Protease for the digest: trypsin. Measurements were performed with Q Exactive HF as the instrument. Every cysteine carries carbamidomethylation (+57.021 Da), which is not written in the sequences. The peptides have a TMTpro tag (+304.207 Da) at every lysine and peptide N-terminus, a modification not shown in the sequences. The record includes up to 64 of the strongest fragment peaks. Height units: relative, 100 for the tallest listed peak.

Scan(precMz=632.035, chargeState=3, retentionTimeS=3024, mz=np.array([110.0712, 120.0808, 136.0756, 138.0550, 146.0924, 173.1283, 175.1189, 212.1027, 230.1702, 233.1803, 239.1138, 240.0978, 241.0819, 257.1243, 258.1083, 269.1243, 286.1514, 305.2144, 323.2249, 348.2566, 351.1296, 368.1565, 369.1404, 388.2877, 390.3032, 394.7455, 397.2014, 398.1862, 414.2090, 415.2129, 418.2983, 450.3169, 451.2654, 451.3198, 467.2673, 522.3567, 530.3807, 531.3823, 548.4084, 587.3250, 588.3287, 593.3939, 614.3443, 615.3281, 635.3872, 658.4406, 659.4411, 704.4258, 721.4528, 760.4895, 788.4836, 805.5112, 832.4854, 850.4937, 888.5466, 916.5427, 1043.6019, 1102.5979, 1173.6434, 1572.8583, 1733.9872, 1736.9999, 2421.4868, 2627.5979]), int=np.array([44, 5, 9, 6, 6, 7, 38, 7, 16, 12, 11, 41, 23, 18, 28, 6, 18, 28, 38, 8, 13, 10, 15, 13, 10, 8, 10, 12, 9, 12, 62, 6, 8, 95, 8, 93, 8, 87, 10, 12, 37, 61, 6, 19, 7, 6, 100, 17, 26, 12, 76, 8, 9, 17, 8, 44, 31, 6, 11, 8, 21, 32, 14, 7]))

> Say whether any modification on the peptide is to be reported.
Negative.

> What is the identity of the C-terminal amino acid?
Lysine [K].

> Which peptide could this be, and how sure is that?
LLQEQQEQAAK
P(correct): 99%

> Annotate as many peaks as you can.
b3	659.4411
y1	451.3198
y2	522.3567
b2	531.3823
b4	788.4836
b1	418.2983
y3	593.3939
b5	916.5427
int(QE-H2O)	240.0978
int(QE)	258.1083
whole tag	305.2144
y4	721.4528
int(QQ)	257.1243
y4-NH3	704.4258
y5	850.4937
a4	760.4895
b7	1173.6434
a1	390.3032
y5-H2O	832.4854
a5	888.5466

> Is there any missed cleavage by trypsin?
Zero missed sites.

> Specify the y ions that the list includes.
y1, y2, y3, y4 and y5.